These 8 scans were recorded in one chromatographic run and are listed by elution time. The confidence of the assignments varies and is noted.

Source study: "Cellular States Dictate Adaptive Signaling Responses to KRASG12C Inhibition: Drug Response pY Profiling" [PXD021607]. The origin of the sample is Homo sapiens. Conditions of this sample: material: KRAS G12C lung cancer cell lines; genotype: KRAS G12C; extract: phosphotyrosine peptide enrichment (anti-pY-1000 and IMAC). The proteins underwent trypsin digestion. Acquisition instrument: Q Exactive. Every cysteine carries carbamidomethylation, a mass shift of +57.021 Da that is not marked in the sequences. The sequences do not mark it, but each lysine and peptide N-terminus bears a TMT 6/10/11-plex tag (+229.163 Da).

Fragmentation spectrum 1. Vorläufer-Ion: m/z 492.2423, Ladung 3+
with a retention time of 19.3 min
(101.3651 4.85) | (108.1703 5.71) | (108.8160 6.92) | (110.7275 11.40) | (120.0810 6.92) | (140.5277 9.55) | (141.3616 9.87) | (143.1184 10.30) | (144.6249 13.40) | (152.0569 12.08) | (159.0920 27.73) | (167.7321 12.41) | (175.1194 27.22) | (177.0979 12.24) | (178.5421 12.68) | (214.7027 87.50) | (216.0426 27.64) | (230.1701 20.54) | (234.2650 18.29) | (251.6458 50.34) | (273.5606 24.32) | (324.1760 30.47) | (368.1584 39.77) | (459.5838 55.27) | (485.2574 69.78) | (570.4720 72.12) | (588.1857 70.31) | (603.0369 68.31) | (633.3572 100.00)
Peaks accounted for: none
Matches: unidentified

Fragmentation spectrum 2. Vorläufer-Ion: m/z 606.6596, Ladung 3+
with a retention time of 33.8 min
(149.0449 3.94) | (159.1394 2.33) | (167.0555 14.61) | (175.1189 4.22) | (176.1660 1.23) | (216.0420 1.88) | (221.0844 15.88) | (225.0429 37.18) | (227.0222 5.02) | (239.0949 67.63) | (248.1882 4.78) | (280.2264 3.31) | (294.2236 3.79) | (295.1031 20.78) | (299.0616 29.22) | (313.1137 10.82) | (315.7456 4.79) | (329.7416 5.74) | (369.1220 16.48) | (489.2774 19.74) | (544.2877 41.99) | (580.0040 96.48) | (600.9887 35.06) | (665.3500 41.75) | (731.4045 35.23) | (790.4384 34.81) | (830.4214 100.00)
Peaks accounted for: y1+ at 175.1189, y4+ at 489.2774, y6+ at 731.4045, b1++ at 294.2236, b2++ at 329.7416, b5++ at 544.2877, b7++ at 665.3500, p-NH3+++ at 600.9887, Y(ph) immonium at 216.0420
Matches:
* KAAY(ph)DIEVNTR	60%
* other	40%

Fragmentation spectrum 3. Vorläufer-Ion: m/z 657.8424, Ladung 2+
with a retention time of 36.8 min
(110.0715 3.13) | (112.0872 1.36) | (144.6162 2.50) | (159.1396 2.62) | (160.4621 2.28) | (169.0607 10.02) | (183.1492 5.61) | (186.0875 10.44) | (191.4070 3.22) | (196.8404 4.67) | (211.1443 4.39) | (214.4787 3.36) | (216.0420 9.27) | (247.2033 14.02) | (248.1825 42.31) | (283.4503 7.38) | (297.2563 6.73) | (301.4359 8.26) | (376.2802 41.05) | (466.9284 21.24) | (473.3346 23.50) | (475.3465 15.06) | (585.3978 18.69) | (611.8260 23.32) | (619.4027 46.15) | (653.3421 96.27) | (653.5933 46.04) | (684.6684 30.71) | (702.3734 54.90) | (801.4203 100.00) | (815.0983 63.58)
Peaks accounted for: none
Matches: none found

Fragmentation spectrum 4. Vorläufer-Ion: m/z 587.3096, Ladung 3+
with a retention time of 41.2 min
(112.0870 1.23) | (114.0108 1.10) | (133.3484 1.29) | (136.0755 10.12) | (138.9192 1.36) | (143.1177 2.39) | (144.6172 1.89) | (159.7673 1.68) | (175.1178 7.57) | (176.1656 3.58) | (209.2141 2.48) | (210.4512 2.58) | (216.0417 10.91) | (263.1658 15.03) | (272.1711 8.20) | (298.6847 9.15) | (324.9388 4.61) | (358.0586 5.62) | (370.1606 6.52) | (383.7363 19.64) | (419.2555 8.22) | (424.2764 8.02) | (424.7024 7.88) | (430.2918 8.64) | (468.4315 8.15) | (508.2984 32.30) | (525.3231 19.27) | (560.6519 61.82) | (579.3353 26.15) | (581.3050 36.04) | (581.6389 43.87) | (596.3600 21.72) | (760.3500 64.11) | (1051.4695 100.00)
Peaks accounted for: y1+ at 175.1178, y2+ at 272.1711, y4+ at 525.3231, y4++ at 263.1658, y5+ at 596.3600, y5++ at 298.6847, y7++ at 383.7363, y8++ at 419.2555, b4+ at 760.3500, b7+ at 1051.4695, y4-NH3+ at 508.2984, y5-NH3+ at 579.3353, p-H2O+++ at 581.3050, p-NH3+++ at 581.6389, R-NH3 immonium at 112.0870, Y immonium at 136.0755, Y(ph) immonium at 216.0417
Matches:
* SLY(ph)SYAGLAPRPR	90%

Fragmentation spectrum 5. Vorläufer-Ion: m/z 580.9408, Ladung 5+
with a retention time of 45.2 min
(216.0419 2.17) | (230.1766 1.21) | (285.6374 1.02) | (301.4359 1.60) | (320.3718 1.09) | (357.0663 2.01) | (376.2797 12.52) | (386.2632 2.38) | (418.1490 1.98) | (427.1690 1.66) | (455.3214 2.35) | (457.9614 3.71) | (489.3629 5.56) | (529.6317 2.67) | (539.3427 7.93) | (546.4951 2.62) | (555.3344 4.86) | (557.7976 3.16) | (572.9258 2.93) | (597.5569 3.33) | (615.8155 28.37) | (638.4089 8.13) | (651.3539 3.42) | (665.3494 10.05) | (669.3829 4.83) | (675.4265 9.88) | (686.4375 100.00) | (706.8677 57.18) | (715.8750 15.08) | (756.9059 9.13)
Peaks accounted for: y1+ at 376.2797, y2+ at 489.3629, y4+ at 675.4265, y8++ at 686.4375, y8+++ at 457.9614, b6++ at 615.8155, b7++ at 665.3494, b8++ at 715.8750, b8-H2O++ at 706.8677, PK internal at 455.3214, Y(ph) immonium at 216.0419
Matches:
* VKGEY(ph)DVTVPKLEGELK	90%

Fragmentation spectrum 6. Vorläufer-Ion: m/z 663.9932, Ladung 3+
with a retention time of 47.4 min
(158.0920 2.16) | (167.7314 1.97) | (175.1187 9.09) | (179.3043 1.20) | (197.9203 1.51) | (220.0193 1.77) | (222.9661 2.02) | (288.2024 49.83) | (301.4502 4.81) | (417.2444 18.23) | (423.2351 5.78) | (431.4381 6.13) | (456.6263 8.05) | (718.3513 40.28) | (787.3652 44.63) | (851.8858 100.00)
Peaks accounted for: y1+ at 175.1187, y2+ at 288.2024, y3+ at 417.2444, y5+ at 718.3513, b11++ at 787.3652, b12++ at 851.8858, y1-NH3+ at 158.0920
Matches:
* GAY(ph)SLSIRDWDEIR	80%
* other	20%

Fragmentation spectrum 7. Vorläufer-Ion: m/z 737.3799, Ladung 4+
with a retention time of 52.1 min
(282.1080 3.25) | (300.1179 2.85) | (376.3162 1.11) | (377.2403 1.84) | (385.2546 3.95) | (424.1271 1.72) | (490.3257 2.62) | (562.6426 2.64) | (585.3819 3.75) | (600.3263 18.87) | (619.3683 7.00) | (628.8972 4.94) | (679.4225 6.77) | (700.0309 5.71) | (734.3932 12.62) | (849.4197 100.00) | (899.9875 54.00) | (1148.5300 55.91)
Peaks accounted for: y3+ at 385.2546, y9++ at 585.3819, y10++ at 628.8972, y11++ at 679.4225, y14++ at 899.9875, y14+++ at 600.3263, y17+++ at 700.0309, b1+ at 377.2403, b2+ at 490.3257, b3+ at 619.3683, b4+ at 734.3932, b5+ at 849.4197, b8+ at 1148.5300, DPS-H2O internal at 282.1080, DPS internal at 300.1179
Matches:
* FLEDDPSDPTY(ph)TSSLGGKIPIR	80%
* FLEDDPSDPT(ph)YTSSLGGKIPIR	10%
Localization is not certain.

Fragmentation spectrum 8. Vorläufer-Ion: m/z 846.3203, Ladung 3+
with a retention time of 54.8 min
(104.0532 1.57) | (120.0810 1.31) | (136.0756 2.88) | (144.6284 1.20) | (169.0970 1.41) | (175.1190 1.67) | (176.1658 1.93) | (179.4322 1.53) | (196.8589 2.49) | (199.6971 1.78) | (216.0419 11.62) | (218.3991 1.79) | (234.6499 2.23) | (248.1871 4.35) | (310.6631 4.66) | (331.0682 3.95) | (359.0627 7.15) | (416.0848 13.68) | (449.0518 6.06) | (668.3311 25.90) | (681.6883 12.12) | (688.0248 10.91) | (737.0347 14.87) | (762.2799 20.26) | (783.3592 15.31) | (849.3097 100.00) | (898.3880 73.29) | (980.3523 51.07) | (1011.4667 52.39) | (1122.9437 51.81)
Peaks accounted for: y1+ at 175.1190, y6+ at 762.2799, y7+ at 849.3097, y8+ at 980.3523, b4+ at 668.3311, b5+ at 783.3592, b6+ at 898.3880, b7+ at 1011.4667, DY(ph)-CO internal at 331.0682, DY(ph) internal at 359.0627, DY(ph)G internal at 416.0848, M immonium at 104.0532, Y immonium at 136.0756, Y(ph) immonium at 216.0419
Matches:
* SMGYDDLDY(ph)GMMSDY(ph)GTAR	90%